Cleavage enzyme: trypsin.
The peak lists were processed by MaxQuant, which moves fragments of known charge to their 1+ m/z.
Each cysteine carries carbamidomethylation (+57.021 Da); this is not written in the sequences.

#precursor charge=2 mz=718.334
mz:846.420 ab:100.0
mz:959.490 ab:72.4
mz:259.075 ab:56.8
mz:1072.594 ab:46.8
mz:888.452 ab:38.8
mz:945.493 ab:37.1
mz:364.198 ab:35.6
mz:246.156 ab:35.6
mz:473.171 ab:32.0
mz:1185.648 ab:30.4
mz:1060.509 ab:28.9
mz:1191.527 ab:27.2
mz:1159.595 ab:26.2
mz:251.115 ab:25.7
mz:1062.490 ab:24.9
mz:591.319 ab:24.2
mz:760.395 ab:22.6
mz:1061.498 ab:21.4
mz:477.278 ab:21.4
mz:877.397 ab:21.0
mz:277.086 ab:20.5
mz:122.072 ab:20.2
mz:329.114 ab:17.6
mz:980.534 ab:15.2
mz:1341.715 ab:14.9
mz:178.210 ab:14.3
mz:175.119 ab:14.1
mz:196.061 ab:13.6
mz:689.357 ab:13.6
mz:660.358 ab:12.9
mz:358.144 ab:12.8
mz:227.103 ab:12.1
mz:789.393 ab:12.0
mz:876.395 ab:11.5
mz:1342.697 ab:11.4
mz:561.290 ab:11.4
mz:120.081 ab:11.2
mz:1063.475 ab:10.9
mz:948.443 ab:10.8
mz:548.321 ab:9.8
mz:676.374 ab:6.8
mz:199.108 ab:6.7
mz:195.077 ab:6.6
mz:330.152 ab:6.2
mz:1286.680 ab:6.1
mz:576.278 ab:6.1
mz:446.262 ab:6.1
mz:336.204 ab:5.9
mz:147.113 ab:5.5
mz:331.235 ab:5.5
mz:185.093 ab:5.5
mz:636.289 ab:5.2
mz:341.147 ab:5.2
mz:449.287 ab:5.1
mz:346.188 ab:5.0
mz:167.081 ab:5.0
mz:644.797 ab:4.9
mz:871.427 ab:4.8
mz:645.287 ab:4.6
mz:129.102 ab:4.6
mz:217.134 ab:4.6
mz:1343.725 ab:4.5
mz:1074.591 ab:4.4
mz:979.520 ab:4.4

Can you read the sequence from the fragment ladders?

The neutral mass of the precursor (m/z 718.334, 2+) is 1434.653 Da.

In the y series, reading runs from the C-terminus and begins at water plus a proton (19.018):
y1 147.113: +128.095 = K
y3 331.235: +184.122 = a gap that fits A + L/I (order open)
y4 446.262: +115.027 = D
y5 561.290: +115.028 = D
y6 660.358: +99.068 = V
y7 789.393: +129.035 = E
y8 846.420: +57.027 = G
y9 945.493: +99.073 = V
y10 1060.509: +115.016 = D
y11 1159.595: +99.086 = V
From: last y ion; to: whole peptide (MH+); difference: 276.07 = a gap that fits E + M(+15.99) (order open)

Together the steps give [276.07]VDVGEVDD[184.122]K, with each open stretch written as its mass.

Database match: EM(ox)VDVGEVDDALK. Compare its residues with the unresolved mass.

EM(ox) weighs 276.078, for the gap of 276.07.
AL weighs 184.121, for the gap of 184.122.
Peptide mass: 1434.655 Da (calculated).

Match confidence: firm
Fragment assignments: 147.113 (y1), 331.235 (y3), 446.262 (y4), 561.290 (y5), 660.358 (y6), 789.393 (y7), 846.420 (y8), 945.493 (y9), 1060.509 (y10), 1159.595 (y11), 277.086 (b2), 129.102 (y1-H2O), 259.075 (b2-H2O), 358.144 (b3-H2O), 473.171 (b4-H2O)